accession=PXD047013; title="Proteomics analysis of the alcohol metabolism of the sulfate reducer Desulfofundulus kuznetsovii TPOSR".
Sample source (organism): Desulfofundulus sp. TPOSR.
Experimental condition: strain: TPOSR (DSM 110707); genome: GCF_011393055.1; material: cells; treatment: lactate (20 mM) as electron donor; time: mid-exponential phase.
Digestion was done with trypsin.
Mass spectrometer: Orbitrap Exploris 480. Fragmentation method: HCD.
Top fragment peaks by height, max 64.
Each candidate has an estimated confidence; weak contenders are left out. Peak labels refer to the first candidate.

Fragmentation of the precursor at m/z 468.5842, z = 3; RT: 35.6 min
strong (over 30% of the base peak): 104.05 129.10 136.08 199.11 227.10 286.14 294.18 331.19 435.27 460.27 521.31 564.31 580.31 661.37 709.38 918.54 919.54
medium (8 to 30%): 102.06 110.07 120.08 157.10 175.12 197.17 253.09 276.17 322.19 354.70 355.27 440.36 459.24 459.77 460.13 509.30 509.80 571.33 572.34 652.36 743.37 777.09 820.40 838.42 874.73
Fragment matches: [(175.12, "y1 +R"), (322.19, "y2 +F"), (435.27, "y3 +L"), (564.31, "y4 +E"), (661.37, "y5 +P"), (331.19, "y5++"), (580.31, "b5"), (743.37, "b6 +Y"), (102.06, "immonium E"), (110.07, "immonium H"), (120.08, "immonium F"), (136.08, "immonium Y")]
Putative IDs:
1. TLHDLYPELFR (confident)
Modified residues: none
Mass error: +4.5 ppm
Intensity explained: 33%